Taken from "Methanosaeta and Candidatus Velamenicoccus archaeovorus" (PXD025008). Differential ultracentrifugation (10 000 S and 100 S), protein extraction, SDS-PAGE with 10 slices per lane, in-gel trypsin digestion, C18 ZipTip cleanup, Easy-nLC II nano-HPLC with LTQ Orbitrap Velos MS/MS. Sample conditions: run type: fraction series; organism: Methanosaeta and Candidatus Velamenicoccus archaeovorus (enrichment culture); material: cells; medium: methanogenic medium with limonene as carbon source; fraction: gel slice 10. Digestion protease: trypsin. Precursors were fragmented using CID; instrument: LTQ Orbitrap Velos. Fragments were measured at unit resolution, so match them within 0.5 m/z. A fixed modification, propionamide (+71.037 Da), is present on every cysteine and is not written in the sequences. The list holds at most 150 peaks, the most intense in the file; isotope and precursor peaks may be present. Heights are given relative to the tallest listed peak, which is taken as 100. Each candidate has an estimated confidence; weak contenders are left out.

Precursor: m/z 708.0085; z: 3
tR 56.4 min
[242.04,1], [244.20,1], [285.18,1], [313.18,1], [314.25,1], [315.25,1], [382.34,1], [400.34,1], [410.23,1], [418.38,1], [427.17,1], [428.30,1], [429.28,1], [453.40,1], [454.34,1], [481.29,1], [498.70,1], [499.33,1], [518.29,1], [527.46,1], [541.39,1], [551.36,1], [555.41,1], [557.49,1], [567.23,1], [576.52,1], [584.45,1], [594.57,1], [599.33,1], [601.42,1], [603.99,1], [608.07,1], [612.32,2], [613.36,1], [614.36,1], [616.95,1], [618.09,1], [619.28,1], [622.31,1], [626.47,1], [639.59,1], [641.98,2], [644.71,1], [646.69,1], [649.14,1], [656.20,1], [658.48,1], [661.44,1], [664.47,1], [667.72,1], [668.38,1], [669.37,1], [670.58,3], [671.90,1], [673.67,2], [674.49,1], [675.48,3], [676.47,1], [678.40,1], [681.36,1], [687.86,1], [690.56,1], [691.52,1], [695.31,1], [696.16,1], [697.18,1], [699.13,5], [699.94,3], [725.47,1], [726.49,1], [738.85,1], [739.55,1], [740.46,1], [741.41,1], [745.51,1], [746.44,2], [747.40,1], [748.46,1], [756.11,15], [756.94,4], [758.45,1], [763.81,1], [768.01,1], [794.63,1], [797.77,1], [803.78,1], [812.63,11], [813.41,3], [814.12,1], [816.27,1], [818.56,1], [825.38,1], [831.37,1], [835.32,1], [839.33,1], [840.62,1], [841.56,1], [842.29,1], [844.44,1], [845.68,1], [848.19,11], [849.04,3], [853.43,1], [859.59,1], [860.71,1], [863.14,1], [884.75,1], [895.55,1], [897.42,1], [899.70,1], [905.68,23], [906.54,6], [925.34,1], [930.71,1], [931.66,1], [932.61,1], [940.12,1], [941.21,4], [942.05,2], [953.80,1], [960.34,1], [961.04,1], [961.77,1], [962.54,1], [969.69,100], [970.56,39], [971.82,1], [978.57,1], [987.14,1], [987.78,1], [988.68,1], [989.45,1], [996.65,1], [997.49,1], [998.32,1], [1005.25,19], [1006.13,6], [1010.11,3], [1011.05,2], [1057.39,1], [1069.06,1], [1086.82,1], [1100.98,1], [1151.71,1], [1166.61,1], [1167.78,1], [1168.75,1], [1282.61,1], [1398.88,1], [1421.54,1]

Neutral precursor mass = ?
Take the m/z, subtract 1.00728, multiply what remains by 3, and you get 2121.004 Da.

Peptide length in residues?
19 amino acid residues.

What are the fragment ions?
699.13  y11²⁺
756.11  y12²⁺ +I
812.63  y13²⁺ +L
848.19  y14²⁺ +A
905.68  y15²⁺ +D
941.21  y16²⁺ +A
969.69  y17²⁺ +G
1005.25  y18²⁺ +A
670.58  y18³⁺

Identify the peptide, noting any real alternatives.
LAGADALIDMNFQEDKENK - 99%

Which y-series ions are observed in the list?
y11, y12, y13, y14, y15, y16, y17 and y18.

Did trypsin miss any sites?
Cleavage was missed after K16, for a total of 1.